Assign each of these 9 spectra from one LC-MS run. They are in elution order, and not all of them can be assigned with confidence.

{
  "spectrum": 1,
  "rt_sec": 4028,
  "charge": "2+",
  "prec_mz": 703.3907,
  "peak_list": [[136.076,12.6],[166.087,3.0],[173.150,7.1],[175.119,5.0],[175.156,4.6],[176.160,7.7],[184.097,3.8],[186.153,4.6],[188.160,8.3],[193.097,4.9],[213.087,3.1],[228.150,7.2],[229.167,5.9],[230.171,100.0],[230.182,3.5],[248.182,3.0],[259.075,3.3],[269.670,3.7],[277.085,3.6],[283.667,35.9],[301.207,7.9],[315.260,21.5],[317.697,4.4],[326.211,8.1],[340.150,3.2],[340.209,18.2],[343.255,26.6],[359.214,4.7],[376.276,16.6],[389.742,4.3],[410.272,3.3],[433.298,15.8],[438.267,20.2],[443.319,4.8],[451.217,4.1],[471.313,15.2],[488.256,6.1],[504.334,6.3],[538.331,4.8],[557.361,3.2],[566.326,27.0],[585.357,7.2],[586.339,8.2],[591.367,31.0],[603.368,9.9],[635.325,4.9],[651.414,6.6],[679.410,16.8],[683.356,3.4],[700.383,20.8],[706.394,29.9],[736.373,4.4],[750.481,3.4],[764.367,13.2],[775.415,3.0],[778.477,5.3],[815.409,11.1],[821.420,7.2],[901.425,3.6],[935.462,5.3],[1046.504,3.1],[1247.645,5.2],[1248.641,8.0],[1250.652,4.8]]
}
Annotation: [(376.276, "y1 +K(tmt)"), (433.298, "y2 +G"), (504.334, "y3 +A"), (591.367, "y4 +S"), (706.394, "y5 +D"), (821.420, "y6 +N(deam)"), (935.462, "y7 +N"), (343.255, "b1 +(tmt)-L"), (471.313, "b2 +Q"), (585.357, "b3 +N"), (700.383, "b4 +N(deam)"), (815.409, "b5 +D"), (1046.504, "y8-NH3"), (683.356, "b4-NH3"), (315.260, "a1"), (443.319, "a2"), (557.361, "a3"), (230.171, "cleaved tag")]
Likeliest peptide: (tmt)-LQNN(deam)DSAGK(tmt) (98%)
Modified residues: a TMT 6/10/11-plex tag on the N-terminus, deamidation on N4 and a TMT 6/10/11-plex tag on K9
Calculated mass: 1404.7615 Da
Error: +3.8 ppm

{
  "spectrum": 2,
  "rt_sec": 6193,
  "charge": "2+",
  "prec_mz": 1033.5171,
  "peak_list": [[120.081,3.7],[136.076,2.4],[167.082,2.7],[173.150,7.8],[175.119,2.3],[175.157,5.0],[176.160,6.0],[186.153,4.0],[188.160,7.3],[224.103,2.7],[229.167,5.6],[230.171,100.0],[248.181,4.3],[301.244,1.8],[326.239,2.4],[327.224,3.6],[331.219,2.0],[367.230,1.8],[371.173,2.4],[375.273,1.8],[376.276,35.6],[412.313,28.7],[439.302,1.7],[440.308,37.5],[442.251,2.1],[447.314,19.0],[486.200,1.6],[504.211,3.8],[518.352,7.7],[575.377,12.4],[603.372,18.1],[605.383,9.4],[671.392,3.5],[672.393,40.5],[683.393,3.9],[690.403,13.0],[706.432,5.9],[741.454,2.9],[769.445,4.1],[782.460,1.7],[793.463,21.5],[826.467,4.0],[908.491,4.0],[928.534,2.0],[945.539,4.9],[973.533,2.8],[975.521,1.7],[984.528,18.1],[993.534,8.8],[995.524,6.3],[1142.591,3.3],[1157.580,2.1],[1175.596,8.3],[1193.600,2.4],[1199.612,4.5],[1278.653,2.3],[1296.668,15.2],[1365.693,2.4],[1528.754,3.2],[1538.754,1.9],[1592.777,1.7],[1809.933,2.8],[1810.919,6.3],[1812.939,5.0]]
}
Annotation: [(376.276, "y1 +K(tmt)"), (447.314, "y2 +A"), (518.352, "y3 +A"), (605.383, "y4 +S"), (706.432, "y5 +T"), (793.463, "y6 +S"), (908.491, "y7 +D"), (995.524, "y8 +S"), (1142.591, "y9 +F"), (1199.612, "y10 +G"), (1296.668, "y11 +P"), (327.224, "b1 +(tmt)-P"), (440.308, "b2 +L"), (603.372, "b3 +Y"), (1278.653, "y11-H2O"), (1365.693, "y12-H3PO4"), (1528.754, "y13-H3PO4"), (672.393, "b4-H3PO4"), (769.445, "b5-H3PO4"), (826.467, "b6-H3PO4"), (973.533, "b7-H3PO4"), (1175.596, "b9-H3PO4"), (1592.777, "b14-H3PO4"), (412.313, "a2"), (575.377, "a3"), (984.528, "precursor-H3PO4²⁺"), (504.211, "int PGFSD"), (120.081, "imm F"), (136.076, "imm Y"), (230.171, "cleaved tag")]
Likeliest peptide: (tmt)-PLYS(ph)PGFSDSTSAAK(tmt) (99%)
Modified residues: a TMT 6/10/11-plex tag on the N-terminus, phosphorylation on S4 and a TMT 6/10/11-plex tag on K15
Calculated mass: 2065.0175 Da
Error: +1.0 ppm

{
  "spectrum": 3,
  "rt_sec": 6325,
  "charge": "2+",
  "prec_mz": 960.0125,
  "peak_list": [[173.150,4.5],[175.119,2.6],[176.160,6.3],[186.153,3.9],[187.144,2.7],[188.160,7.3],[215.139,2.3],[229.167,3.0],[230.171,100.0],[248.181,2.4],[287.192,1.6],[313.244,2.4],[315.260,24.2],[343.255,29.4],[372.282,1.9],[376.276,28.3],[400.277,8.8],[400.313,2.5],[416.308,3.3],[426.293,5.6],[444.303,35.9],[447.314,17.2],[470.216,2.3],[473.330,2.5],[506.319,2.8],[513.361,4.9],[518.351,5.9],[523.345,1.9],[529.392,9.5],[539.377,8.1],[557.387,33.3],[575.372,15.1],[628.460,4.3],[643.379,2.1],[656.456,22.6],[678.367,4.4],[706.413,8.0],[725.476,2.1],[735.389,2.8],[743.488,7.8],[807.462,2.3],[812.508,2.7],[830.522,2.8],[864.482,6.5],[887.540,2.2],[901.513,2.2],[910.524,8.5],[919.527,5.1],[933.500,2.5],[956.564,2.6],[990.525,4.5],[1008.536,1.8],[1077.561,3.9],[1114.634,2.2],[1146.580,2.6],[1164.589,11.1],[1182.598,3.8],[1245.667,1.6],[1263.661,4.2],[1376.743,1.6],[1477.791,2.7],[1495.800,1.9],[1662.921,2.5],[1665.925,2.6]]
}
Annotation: [(376.276, "y1 +K(tmt)"), (447.314, "y2 +A"), (518.351, "y3 +A"), (575.372, "y4 +G"), (706.413, "y5 +M"), (807.462, "y6 +T"), (864.482, "y7 +G"), (343.255, "b1 +(tmt)-I"), (444.303, "b2 +T"), (557.387, "b3 +L"), (656.456, "b4 +V"), (743.488, "b5 +S"), (830.522, "b6 +S"), (887.540, "b7 +G"), (933.500, "y8-H3PO4"), (990.525, "y9-H3PO4"), (1077.561, "y10-H3PO4"), (1164.589, "y11-H3PO4"), (1263.661, "y12-H3PO4"), (1376.743, "y13-H3PO4"), (1477.791, "y14-H3PO4"), (426.293, "b2-H2O"), (539.377, "b3-H2O"), (725.476, "b5-H2O"), (812.508, "b6-H2O"), (956.564, "b8-H3PO4"), (1114.634, "b10-H3PO4"), (1245.667, "b11-H3PO4"), (315.260, "a1"), (416.308, "a2"), (529.392, "a3"), (628.460, "a4"), (910.524, "precursor-H3PO4²⁺"), (187.144, "int TL-CO"), (215.139, "int TL"), (230.171, "cleaved tag")]
Likeliest peptide: (tmt)-ITLVSSGS(ph)GTMGAAK(tmt) selected as M+1 (98%)
Modified residues: a TMT 6/10/11-plex tag on the N-terminus, phosphorylation on S8 and a TMT 6/10/11-plex tag on K15
Calculated mass: 1917.0048 Da

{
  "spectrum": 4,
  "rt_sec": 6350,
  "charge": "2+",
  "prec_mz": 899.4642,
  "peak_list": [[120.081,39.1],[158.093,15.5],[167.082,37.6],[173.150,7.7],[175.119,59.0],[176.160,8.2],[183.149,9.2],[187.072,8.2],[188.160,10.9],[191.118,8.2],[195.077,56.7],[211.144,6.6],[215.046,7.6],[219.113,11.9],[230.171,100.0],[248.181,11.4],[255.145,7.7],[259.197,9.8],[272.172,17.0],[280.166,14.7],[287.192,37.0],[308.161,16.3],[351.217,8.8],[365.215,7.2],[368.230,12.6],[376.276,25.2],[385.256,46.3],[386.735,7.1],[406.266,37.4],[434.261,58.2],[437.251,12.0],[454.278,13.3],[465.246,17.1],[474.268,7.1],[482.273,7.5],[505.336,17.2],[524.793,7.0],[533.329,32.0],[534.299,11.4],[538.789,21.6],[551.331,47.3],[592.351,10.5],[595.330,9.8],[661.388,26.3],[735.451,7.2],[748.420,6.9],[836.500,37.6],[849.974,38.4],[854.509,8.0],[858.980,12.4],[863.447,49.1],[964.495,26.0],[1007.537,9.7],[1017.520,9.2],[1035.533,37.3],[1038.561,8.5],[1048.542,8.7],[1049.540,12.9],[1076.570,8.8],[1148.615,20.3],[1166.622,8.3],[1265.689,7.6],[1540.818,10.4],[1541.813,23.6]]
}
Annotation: [(175.119, "y1 +R"), (385.256, "y3 +PI"), (287.192, "b1 +(tmt)-G"), (434.261, "b2 +F"), (533.329, "b3 +V"), (661.388, "b4 +Q"), (748.420, "b5 +S"), (863.447, "b6 +D"), (964.495, "b7 +T"), (1035.533, "b8 +A"), (1148.615, "b9 +L"), (158.093, "y1-NH3"), (368.230, "y3-NH3"), (454.278, "y4-H3PO4"), (551.331, "y5-H3PO4"), (735.451, "y7-H3PO4"), (836.500, "y8-H3PO4"), (1038.561, "y10-H3PO4"), (1166.622, "y11-H3PO4"), (1265.689, "y12-H3PO4"), (1017.520, "b8-H2O"), (259.197, "a1"), (406.266, "a2"), (505.336, "a3"), (1007.537, "a8"), (849.974, "precursor-H3PO4²⁺"), (183.149, "int LP-CO"), (211.144, "int LP"), (120.081, "imm F"), (230.171, "cleaved tag")]
Likeliest peptide: (tmt)-GFVQSDTALPS(ph)PIR selected as M+1 (99%)
Modified residues: a TMT 6/10/11-plex tag on the N-terminus and phosphorylation on S11
Calculated mass: 1795.9073 Da

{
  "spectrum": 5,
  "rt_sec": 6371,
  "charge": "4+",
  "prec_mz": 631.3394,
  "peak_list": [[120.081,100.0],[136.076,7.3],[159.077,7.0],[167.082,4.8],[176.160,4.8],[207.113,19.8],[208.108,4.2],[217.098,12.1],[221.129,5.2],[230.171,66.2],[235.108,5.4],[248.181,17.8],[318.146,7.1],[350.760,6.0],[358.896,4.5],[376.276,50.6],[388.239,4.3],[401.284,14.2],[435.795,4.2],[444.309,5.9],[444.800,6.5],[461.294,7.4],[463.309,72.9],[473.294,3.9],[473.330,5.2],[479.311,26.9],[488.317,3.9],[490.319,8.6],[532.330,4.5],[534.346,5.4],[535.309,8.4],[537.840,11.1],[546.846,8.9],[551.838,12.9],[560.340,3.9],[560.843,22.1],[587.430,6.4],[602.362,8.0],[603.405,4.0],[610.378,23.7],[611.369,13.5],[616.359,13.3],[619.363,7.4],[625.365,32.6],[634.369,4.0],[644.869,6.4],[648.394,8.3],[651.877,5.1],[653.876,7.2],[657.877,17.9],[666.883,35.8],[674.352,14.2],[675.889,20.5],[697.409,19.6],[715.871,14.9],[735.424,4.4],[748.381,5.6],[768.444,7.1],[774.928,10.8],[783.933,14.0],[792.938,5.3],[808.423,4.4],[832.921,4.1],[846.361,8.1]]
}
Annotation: [(376.276, "y1 +K(tmt)"), (463.309, "y2 +S"), (610.378, "y3 +F"), (697.409, "y4 +S"), (768.444, "y5 +A"), (587.430, "b1 +(tmt)-K(tmt)"), (350.760, "b2²⁺ +L"), (401.284, "b3²⁺ +T"), (674.352, "b7²⁺"), (435.795, "b4-H3PO4²⁺"), (479.311, "b5-H3PO4²⁺"), (560.843, "b6-H3PO4²⁺"), (625.365, "b7-H3PO4²⁺"), (675.889, "b8-H3PO4²⁺"), (715.871, "b8-H2O²⁺"), (792.938, "b10-H3PO4²⁺"), (832.921, "b10-H2O²⁺"), (159.077, "int SA"), (207.113, "int FS-CO"), (217.098, "int FS-H2O"), (235.108, "int FS"), (120.081, "imm F"), (136.076, "imm Y"), (230.171, "cleaved tag")]
Likeliest peptide: (tmt)-K(tmt)LTS(ph)SYETFSAASFSK(tmt) selected as M+1 (50%); else (tmt)-K(tmt)LTSS(ph)YETFSAASFSK(tmt) selected as M+1 (45%)
These differ only in where the modification sits.

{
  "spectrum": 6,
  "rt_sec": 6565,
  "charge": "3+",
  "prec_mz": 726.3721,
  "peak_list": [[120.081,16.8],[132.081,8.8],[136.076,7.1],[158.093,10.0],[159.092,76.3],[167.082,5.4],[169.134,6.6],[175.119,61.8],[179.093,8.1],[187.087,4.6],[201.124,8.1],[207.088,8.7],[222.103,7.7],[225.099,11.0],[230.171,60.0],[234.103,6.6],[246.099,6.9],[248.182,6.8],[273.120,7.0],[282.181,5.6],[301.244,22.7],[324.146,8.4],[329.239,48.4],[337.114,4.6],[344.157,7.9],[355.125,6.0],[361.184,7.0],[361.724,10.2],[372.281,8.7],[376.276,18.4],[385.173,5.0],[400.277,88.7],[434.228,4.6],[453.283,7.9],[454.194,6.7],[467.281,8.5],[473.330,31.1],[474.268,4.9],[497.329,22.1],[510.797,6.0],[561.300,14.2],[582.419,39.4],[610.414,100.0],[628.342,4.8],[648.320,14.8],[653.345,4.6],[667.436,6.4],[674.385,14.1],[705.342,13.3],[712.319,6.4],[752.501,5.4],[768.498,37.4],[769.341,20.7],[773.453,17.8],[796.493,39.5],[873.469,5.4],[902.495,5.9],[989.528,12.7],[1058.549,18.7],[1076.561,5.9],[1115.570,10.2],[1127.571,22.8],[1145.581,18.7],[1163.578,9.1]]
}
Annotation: [(175.119, "y1 +R"), (361.184, "y3 +AD"), (474.268, "y4 +L"), (561.300, "y5 +S"), (674.385, "y6 +L"), (773.453, "y7 +V"), (902.495, "y8 +E"), (989.528, "y9 +S"), (329.239, "b1 +(tmt)-V"), (400.277, "b2 +A"), (497.329, "b3 +P"), (610.414, "b4 +L"), (796.493, "b5 +W"), (467.281, "b6²⁺ +H"), (510.797, "b7²⁺ +S"), (158.093, "y1-NH3"), (273.120, "y2-NH3"), (344.157, "y3-NH3"), (1058.549, "y10-H3PO4"), (1145.581, "y11-H3PO4"), (653.345, "b10-H3PO4²⁺"), (301.244, "a1"), (372.281, "a2"), (582.419, "a4"), (768.498, "a5"), (201.124, "int LS"), (207.088, "int HS-H2O"), (225.099, "int HS"), (282.181, "int APL"), (324.146, "int WH"), (159.092, "imm W"), (230.171, "cleaved tag")]
Likeliest peptide: (tmt)-VAPLWHSS(ph)SEVLSLADR selected as M+1 (70%); else (tmt)-VAPLWHS(ph)SSEVLSLADR selected as M+1 (25%)
These differ only in where the modification sits.

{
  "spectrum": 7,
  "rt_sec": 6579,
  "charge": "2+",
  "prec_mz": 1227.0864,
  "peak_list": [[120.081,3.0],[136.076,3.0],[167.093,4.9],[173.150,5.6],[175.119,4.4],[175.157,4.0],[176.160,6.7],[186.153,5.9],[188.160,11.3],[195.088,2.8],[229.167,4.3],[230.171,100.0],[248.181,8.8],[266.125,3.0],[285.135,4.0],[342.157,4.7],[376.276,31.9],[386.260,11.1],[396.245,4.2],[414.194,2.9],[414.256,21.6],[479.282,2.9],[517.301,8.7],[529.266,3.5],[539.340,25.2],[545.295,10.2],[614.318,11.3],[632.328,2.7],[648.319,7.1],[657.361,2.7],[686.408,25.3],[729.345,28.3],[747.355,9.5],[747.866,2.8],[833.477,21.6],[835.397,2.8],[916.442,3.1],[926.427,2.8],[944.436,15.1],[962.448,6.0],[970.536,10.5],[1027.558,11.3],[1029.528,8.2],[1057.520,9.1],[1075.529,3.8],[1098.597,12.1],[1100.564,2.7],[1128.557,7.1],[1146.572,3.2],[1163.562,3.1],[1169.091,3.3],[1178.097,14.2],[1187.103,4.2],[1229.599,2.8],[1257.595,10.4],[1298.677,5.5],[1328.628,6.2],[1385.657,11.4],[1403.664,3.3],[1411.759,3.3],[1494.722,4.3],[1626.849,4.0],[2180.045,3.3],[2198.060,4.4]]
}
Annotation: [(376.276, "y1 +K(tmt)"), (539.340, "y2 +Y"), (686.408, "y3 +F"), (833.477, "y4 +F"), (970.536, "y5 +H"), (1027.558, "y6 +G"), (1098.597, "y7 +A"), (614.318, "y8²⁺ +E"), (1298.677, "y9 +A"), (1411.759, "y10 +L"), (414.256, "b2 +(tmt)-PS"), (545.295, "b3 +M"), (632.328, "b4 +S"), (747.355, "b5 +D"), (396.245, "b2-H2O"), (729.345, "b5-H2O"), (944.436, "b7-H3PO4"), (1057.520, "b8-H3PO4"), (1128.557, "b9-H3PO4"), (1257.595, "b10-H3PO4"), (1328.628, "b11-H3PO4"), (1385.657, "b12-H3PO4"), (835.397, "b14-H3PO4²⁺"), (386.260, "a2"), (517.301, "a3"), (1178.097, "precursor-H3PO4²⁺"), (167.093, "int GH-CO"), (195.088, "int GH"), (266.125, "int AGH"), (285.135, "int HF"), (342.157, "int GHF"), (120.081, "imm F"), (136.076, "imm Y"), (230.171, "cleaved tag")]
Likeliest peptide: (tmt)-PSMSDT(ph)NLAEAGHFFYK(tmt) (90%); else (tmt)-PSMS(ph)DTNLAEAGHFFYK(tmt) (5%)
These differ only in where the modification sits.
Modified residues: a TMT 6/10/11-plex tag on the N-terminus, phosphorylation on T6 and a TMT 6/10/11-plex tag on K17
Calculated mass: 2452.1540 Da
Error: +1.7 ppm

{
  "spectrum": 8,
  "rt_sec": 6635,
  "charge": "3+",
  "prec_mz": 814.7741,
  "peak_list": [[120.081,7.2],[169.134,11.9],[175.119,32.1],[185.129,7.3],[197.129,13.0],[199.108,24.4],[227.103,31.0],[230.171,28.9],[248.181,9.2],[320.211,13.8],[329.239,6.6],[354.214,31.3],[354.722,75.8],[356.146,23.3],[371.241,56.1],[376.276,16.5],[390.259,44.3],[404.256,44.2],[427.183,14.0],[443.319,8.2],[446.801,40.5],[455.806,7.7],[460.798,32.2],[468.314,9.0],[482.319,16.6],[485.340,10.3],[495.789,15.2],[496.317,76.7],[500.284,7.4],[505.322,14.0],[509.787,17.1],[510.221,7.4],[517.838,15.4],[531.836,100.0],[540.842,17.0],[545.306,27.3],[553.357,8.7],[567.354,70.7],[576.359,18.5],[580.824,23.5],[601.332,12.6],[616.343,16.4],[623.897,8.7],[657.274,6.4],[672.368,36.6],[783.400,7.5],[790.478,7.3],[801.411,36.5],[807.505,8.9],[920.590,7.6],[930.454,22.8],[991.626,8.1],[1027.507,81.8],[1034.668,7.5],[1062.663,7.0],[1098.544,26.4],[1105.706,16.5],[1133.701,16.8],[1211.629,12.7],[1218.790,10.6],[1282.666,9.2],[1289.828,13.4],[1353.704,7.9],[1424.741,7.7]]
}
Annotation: [(175.119, "y1 +R"), (371.241, "y3 +PV"), (500.284, "y4 +E"), (601.332, "y5 +T"), (672.368, "y6 +A"), (801.411, "y7 +E"), (930.454, "y8 +Q(deam)"), (1027.507, "y9 +P"), (1098.544, "y10 +A"), (1211.629, "y11 +L"), (1282.666, "y12 +A"), (1353.704, "y13 +A"), (1424.741, "y14 +A"), (329.239, "b1 +(tmt)-V"), (485.340, "b2 +R"), (320.211, "b4²⁺ +PG"), (509.787, "b7²⁺ +S(ph)VL"), (545.306, "b8²⁺ +A"), (580.824, "b9²⁺ +A"), (616.343, "b10²⁺ +A"), (354.214, "y3-NH3"), (783.400, "y7-H2O"), (468.314, "b2-NH3"), (354.722, "b5-H3PO4²⁺"), (807.505, "b6-H3PO4"), (404.256, "b6-H3PO4²⁺"), (920.590, "b7-H3PO4"), (460.798, "b7-H3PO4²⁺"), (991.626, "b8-H3PO4"), (496.317, "b8-H3PO4²⁺"), (1062.663, "b9-H3PO4"), (531.836, "b9-H3PO4²⁺"), (1133.701, "b10-H3PO4"), (567.354, "b10-H3PO4²⁺"), (623.897, "b11-H3PO4²⁺"), (169.134, "int PV-CO"), (185.129, "int LA"), (197.129, "int PV"), (199.108, "int PQ(deam)-CO"), (227.103, "int PQ(deam)"), (356.146, "int PQ(deam)E"), (427.183, "int APQ(deam)E"), (657.274, "int PQ(deam)EATE"), (230.171, "cleaved tag")]
Likeliest peptide: (tmt)-VRPGS(ph)VLAAALAPQ(deam)EATEPVR (90%)
Modified residues: a TMT 6/10/11-plex tag on the N-terminus, phosphorylation on S5 and deamidation on Q14
Calculated mass: 2441.2882 Da
Error: +5.0 ppm

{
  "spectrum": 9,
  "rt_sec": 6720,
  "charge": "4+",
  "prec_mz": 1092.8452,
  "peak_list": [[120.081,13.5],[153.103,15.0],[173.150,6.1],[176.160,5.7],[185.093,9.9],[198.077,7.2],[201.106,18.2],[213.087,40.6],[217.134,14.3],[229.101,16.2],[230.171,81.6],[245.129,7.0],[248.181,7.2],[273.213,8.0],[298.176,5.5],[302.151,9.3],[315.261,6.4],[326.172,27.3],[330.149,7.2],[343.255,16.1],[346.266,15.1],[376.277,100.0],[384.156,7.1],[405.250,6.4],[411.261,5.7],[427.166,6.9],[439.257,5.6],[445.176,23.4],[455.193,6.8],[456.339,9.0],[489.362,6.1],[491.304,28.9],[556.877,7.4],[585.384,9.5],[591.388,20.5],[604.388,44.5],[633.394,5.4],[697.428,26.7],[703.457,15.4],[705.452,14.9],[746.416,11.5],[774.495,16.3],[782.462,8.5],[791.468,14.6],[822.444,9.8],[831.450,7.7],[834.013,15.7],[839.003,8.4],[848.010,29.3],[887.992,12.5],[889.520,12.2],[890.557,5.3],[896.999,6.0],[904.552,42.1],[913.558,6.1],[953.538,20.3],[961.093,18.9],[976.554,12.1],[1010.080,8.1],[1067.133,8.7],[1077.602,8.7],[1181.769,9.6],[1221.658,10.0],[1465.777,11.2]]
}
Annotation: [(376.277, "y1 +K(tmt)"), (491.304, "y2 +D"), (604.388, "y3 +I"), (703.457, "y4 +V"), (774.495, "y5 +A"), (889.520, "y6 +D"), (976.554, "y7 +S"), (1077.602, "y8 +T"), (1221.658, "y10 +GS"), (1465.777, "y12 +PF"), (343.255, "b1 +(tmt)-L"), (456.339, "b2 +I"), (585.384, "b3 +E"), (556.877, "b6²⁺ +GLK(tmt)"), (746.416, "b9²⁺ +S(ph)PD"), (896.999, "b12²⁺ +TSL"), (953.538, "b13²⁺ +L"), (1010.080, "b14²⁺ +L"), (1181.769, "b7-H3PO4"), (591.388, "b7-H3PO4²⁺"), (697.428, "b9-H3PO4²⁺"), (791.468, "b11-H3PO4²⁺"), (831.450, "b11-H2O²⁺"), (848.010, "b12-H3PO4²⁺"), (887.992, "b12-H2O²⁺"), (904.552, "b13-H3PO4²⁺"), (961.093, "b14-H3PO4²⁺"), (1067.133, "b16-H3PO4²⁺"), (315.261, "a1"), (185.093, "int PD-CO"), (201.106, "int PM-CO"), (213.087, "int PD"), (217.134, "int PF-CO"), (229.101, "int PM"), (245.129, "int PF"), (302.151, "int PFG"), (326.172, "int LPD"), (330.149, "int PMT"), (439.257, "int LLPD"), (445.176, "int PMTD"), (120.081, "imm F"), (230.171, "cleaved tag")]
Likeliest peptide: (tmt)-LIEGLK(tmt)S(ph)PDTSLLLPDLLPMTDPFGSTSDAVIDK(tmt) selected as M+2 (99%)
Modified residues: a TMT 6/10/11-plex tag on the N-terminus, a TMT 6/10/11-plex tag on K6, phosphorylation on S7 and a TMT 6/10/11-plex tag on K34
Calculated mass: 4365.3291 Da

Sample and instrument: Derived from Mus musculus. Sample conditions: material: cultured cortical neurons; time: 14-15 days in vitro; medium: Basal Medium Eagle with B-27, FBS, glucose, L-glutamine; extract: phosphopeptide enrichment; mixed conditions: control vector (channels 126-128C) and Slk knockdown shRNA (channels 129N-131). Protein digestion was performed with trypsin. How were the spectra acquired? On Q Exactive, using HCD.